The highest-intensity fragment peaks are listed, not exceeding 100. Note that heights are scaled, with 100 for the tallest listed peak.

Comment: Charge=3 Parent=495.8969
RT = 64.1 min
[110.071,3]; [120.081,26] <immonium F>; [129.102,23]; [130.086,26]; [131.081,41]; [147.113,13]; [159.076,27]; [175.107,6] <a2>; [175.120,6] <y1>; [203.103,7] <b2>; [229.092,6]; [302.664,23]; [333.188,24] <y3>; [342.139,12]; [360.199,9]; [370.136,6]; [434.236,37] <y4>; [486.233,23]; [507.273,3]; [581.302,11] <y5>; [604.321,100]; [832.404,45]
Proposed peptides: {"TTMTQNNNFTTGR": "fairly high, 90%"}
Modified residues: none
Formula: C59H96N20O23S
Precursor mass error: +0.7 ppm
Source protein: CTP synthase (pyrG, Q88MG1)
Taxon: Pseudomonas putida
Neutral mass: 1484.669 Da
Stretches of unproven order: M3-N8, T11-G12

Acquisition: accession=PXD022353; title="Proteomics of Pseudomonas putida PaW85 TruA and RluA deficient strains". This sample is of Pseudomonas putida KT2440 origin. Experimental condition: strain: PaW85 (KT2440 isogenic); material: whole cells; genotype: truA deletion; medium: M9 glucose + casamino acids; time: mid-log phase. Digestion protease: trypsin. Spectra were acquired on LTQ Orbitrap XL.